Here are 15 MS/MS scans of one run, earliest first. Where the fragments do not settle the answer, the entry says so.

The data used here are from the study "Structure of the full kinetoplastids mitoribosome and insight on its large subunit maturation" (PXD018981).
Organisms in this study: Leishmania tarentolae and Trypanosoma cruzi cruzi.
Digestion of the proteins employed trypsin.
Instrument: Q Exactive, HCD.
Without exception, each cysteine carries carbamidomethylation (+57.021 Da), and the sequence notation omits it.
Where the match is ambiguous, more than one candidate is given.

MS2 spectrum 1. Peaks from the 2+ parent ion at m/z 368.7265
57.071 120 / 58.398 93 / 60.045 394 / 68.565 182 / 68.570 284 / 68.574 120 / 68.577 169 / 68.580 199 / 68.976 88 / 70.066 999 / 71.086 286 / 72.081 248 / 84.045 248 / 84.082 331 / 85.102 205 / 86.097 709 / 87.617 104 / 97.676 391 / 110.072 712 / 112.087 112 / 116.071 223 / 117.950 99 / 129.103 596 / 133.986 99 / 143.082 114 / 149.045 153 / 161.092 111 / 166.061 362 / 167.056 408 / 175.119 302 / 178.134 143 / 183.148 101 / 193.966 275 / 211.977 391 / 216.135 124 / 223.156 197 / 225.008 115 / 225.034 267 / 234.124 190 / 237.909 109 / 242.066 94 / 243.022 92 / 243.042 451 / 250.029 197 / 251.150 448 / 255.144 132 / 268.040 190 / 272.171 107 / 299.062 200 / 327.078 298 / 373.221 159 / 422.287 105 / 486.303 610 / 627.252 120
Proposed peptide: unassigned
Observed mass: 735.438 Da

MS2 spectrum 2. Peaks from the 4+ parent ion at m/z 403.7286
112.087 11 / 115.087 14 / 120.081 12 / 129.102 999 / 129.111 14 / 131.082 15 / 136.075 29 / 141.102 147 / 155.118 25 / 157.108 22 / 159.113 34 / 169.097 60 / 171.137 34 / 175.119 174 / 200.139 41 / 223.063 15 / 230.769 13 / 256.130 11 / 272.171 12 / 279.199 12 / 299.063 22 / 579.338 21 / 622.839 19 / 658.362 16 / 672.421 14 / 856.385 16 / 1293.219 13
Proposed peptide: AKPASAEERDILRR 0.90
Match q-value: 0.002; Observed mass: 1610.885 Da
Labelled peaks: 175.119 is y1; 200.139 is b2; 157.108 is y1-H2O; 622.839 is y10++; 658.362 is y11++; 672.421 is y5; 279.199 is y4++; 112.087 is Imm-R-NH3

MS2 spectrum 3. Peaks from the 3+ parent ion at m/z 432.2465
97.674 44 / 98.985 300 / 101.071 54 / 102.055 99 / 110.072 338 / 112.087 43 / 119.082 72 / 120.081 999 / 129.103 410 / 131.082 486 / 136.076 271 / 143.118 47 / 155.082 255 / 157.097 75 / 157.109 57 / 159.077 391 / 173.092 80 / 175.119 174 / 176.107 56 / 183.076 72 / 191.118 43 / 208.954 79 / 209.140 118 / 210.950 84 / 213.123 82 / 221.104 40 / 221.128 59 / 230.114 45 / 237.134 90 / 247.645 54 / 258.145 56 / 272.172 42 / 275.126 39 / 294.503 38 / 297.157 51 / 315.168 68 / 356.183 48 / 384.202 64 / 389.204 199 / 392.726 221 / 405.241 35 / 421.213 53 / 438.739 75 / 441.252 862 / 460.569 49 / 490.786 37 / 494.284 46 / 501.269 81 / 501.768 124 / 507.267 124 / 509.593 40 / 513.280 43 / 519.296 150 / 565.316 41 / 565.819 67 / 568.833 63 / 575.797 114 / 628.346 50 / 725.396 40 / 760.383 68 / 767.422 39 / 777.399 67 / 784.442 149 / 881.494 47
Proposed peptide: no peptide assigned
Observed mass: 1293.718 Da

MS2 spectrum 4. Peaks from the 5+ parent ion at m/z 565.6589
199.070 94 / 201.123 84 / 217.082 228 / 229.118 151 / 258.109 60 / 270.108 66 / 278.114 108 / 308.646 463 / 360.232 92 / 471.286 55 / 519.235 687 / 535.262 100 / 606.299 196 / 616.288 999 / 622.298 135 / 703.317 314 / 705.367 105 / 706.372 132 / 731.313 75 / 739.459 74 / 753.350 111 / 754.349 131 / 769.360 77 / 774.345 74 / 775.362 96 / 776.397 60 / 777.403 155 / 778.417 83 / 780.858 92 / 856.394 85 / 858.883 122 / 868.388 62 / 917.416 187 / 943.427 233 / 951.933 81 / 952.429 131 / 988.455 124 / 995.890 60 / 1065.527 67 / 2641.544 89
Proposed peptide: unidentified
Observed mass: 2823.258 Da

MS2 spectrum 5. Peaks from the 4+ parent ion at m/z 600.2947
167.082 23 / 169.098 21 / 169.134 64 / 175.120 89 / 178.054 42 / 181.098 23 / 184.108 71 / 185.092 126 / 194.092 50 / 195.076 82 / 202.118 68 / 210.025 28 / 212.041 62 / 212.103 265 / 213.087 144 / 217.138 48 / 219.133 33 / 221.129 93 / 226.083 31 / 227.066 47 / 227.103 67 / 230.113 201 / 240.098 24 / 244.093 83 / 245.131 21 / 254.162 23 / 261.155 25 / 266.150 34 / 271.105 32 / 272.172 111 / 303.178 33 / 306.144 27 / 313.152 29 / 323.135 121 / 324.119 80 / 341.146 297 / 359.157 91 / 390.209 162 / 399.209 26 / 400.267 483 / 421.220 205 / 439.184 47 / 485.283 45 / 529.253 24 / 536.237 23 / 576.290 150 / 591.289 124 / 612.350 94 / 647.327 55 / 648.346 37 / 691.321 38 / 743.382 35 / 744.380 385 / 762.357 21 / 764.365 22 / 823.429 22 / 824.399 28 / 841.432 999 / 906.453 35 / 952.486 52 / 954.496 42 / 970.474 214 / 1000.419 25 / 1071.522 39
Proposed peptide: none found
Observed mass: 2397.150 Da
Part of the spectrum fits: QTEPPAWSQR/2 at m/z 600.29, with 175.120 is y1; 230.113 is b2; 303.178 is y2; 359.157 is b3; 390.209 is y3; 576.290 is y4; 647.327 is y5; 744.380 is y6; 841.432 is y7; 970.474 is y8; 1071.522 is y9

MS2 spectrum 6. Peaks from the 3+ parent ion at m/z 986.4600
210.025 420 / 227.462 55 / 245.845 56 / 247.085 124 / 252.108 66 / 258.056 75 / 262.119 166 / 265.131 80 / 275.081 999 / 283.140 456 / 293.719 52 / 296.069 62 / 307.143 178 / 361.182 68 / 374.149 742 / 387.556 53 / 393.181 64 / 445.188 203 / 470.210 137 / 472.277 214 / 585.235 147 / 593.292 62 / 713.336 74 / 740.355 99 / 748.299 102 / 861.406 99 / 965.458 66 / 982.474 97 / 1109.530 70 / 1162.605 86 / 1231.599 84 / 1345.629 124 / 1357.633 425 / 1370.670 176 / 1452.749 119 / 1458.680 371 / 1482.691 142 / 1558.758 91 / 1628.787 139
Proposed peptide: unassigned
Observed mass: 2956.358 Da

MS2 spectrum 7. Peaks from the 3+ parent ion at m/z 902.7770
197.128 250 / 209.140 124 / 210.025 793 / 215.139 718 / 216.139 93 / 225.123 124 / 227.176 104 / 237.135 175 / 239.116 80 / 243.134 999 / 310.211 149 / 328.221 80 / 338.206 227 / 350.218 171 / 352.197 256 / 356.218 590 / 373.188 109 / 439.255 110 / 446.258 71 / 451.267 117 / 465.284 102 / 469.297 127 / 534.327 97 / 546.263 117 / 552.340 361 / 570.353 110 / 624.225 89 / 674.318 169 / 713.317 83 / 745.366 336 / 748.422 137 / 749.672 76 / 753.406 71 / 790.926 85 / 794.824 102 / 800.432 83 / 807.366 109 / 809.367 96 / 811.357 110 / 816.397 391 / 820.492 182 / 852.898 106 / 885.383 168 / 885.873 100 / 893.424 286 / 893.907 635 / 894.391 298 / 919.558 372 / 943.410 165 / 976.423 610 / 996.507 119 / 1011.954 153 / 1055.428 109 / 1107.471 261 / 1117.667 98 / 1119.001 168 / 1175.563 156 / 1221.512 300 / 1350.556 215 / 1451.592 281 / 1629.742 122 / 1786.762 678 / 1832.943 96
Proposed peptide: not identified
Observed mass: 2705.309 Da
Part of the spectrum fits: ELLLTLHVPTHTENMCAAQNQER/3 at m/z 902.44, with 243.134 is b2; 356.218 is b3; 546.263 is y4; 570.353 is b5; 674.318 is y5; 816.397 is y7; 820.492 is b7; 919.558 is b8; 976.423 is y8; 1107.471 is y9; 1117.667 is b10; 1221.512 is y10; 1350.556 is y11; 1451.592 is y12; 1786.762 is y15

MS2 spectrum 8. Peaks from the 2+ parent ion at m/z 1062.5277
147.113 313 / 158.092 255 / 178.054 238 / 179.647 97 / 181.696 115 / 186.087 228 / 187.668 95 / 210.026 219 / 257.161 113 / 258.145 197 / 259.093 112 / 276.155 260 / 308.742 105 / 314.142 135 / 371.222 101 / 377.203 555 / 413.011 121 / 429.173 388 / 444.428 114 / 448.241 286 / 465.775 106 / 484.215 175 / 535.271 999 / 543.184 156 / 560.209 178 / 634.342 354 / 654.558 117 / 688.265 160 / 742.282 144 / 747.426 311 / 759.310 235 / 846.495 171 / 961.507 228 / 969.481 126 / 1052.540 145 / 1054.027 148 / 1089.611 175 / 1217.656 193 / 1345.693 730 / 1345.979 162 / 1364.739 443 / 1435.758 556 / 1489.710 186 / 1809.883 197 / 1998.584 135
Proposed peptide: EGKPEQSLSYKKADDATEK 0.85
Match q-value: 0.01; Observed mass: 2123.041 Da
Labelled peaks: 377.203 is y3; 147.113 is y1; 448.241 is y4; 276.155 is y2; 258.145 is y2-H2O; 1809.883 is y16

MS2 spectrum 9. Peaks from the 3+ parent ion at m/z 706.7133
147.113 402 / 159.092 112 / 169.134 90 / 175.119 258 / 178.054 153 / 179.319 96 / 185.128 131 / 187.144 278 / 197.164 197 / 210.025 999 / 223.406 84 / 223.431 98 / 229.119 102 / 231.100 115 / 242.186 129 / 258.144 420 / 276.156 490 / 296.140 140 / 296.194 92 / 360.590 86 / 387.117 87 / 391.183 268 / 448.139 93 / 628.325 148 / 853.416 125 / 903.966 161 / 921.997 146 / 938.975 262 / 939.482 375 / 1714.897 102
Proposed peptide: KLALSPLERQEWYIDEK 0.90
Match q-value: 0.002; Observed mass: 2117.118 Da
Labelled peaks: 276.156 is y2; 258.144 is y2-H2O; 147.113 is y1; 939.482 is y15++ iso1; 391.183 is y3; 938.975 is y15++; 921.997 is b15++; 242.186 is b2; 853.416 is y6; 159.092 is Imm-W; 296.194 is b3-NH3

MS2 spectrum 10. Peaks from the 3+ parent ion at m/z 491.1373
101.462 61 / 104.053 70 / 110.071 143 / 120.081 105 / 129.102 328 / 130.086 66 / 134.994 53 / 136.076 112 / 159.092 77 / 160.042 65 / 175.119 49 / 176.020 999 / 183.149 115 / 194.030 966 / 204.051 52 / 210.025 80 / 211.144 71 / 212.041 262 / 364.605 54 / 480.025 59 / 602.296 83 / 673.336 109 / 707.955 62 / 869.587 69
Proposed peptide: unknown
Observed mass: 1470.390 Da

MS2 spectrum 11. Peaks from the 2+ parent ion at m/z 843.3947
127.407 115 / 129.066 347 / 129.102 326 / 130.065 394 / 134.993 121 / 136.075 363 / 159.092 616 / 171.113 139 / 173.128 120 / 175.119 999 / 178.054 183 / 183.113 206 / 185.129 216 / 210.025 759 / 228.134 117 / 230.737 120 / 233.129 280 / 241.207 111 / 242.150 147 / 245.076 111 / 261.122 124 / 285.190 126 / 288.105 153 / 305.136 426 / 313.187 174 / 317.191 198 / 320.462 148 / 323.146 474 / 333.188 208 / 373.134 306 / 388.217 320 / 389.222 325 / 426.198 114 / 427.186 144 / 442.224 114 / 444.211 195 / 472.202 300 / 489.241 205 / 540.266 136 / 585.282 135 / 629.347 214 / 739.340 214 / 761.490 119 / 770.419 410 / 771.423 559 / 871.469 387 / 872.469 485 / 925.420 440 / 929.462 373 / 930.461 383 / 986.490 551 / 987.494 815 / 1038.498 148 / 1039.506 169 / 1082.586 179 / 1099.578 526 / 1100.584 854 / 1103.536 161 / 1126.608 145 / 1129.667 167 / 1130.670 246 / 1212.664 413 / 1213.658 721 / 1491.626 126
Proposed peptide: no peptide assigned
Observed mass: 1684.775 Da
Part of the spectrum fits: GAEDVLLDTPALGDAAR/2 at m/z 842.43, with 129.066 is b2; 175.119 is y1; 317.191 is y3; 373.134 is b4; 472.202 is b5; 489.241 is y5; 770.419 is y8; 871.469 is y9; 986.490 is y10; 1099.578 is y11; 1212.664 is y12

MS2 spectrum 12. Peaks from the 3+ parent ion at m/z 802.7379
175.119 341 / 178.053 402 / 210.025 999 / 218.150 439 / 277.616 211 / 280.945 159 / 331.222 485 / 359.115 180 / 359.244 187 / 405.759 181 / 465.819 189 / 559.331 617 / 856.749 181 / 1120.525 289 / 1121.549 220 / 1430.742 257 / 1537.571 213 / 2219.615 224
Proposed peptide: unknown
Observed mass: 2405.192 Da

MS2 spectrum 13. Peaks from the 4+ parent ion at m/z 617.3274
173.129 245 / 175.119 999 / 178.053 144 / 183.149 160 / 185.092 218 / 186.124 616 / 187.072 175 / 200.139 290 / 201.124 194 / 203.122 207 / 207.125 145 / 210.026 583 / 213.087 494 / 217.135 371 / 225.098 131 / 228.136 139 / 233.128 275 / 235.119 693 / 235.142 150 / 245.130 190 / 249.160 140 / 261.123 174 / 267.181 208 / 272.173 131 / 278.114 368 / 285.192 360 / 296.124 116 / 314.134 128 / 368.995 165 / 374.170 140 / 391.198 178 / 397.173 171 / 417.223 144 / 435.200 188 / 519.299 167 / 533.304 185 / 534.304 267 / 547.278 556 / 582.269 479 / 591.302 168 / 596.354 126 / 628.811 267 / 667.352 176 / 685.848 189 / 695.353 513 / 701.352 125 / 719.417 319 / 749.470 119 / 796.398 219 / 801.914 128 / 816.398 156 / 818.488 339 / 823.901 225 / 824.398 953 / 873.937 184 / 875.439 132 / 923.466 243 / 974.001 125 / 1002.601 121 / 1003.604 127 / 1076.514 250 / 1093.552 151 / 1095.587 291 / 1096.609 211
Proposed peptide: unidentified
Observed mass: 2465.280 Da
Part of the spectrum fits: GKVPHSLVYNIYPYLEEMRR/4 at m/z 616.83, with 175.119 is y1; 186.124 is b2; 285.192 is b3; 591.302 is y4; 719.417 is b7; 818.488 is b8; 1093.552 is y8

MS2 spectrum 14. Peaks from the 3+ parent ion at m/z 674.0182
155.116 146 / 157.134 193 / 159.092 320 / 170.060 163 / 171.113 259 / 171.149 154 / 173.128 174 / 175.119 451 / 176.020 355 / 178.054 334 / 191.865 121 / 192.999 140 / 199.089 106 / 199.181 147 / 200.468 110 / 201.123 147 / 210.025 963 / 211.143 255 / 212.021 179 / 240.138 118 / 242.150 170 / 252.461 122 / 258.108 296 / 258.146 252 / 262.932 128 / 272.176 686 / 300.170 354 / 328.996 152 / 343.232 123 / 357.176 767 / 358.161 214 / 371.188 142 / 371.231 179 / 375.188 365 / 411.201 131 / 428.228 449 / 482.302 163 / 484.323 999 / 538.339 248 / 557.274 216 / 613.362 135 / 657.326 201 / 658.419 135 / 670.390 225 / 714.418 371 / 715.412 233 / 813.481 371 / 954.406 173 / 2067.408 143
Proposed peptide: no confident match
Observed mass: 2019.033 Da

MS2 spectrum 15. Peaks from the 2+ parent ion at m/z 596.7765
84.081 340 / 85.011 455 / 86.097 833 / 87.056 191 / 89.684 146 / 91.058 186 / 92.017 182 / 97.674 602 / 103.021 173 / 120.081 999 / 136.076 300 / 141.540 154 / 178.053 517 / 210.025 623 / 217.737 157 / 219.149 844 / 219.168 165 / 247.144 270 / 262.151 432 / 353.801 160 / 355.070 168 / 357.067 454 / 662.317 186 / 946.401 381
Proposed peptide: unidentified
Observed mass: 1191.538 Da